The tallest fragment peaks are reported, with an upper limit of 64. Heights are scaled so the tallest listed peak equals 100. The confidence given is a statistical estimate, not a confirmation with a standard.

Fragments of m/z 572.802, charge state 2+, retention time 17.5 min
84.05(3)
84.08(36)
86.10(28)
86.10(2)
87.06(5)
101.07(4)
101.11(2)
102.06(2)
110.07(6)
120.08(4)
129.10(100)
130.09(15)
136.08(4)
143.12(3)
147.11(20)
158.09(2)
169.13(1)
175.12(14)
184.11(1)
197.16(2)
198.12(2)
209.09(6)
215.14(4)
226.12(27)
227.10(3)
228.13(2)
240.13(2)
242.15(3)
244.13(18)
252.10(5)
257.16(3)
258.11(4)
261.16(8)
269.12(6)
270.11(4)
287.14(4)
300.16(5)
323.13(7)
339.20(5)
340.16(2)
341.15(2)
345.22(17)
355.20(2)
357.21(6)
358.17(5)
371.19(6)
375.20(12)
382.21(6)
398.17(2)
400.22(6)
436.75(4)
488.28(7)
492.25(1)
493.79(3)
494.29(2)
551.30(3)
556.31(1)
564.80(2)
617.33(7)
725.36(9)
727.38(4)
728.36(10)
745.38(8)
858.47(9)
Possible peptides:
1. (+43.01)-DKIQEINNK	firm, 99%
Modifications: carbamylation on the N-terminus
Formula: C47H81N15O18
Explained intensity: 68%
Bond coverage: 8 of 8
Taxon: Homo sapiens
Precursor neutral mass: 1143.589 Da
Order not fixed by the main ion series: none
Assignments: 147.11 y1 | 261.16 y2 | 375.20 y3 | 488.28 y4 | 617.33 y5 | 745.38 y6 | 858.47 y7 | 493.79 y8(2+) | 287.14 b2 | 400.22 b3 | 129.10 y1-18 | 130.09 y1-17 | 244.13 y2-17 | 358.17 y3-17 | 300.16 y5-18(2+) | 727.38 y6-18 | 728.36 y6-17 | 269.12 b2-18 | 270.11 b2-17 | 382.21 b3-18 | 371.19 int IQE | 84.05 imm E-18 | 84.08 imm K-17 | 86.10 imm L/I | 87.06 imm N | 101.07 imm Q | 101.11 imm K | 102.06 imm E

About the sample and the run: The sample was sourced from Homo sapiens. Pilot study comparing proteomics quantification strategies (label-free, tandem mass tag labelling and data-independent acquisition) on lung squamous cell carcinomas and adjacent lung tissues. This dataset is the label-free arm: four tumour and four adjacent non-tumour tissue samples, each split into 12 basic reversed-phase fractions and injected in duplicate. Experimental condition: material: lung tissue; clinical group: adjacent non-tumor lung; method: label-free LC-MS/MS, Q Exactive, basic reversed-phase fractionation; fraction: bRPLC fraction 08. Protein cleavage by trypsin. Fragmentation was done with HCD.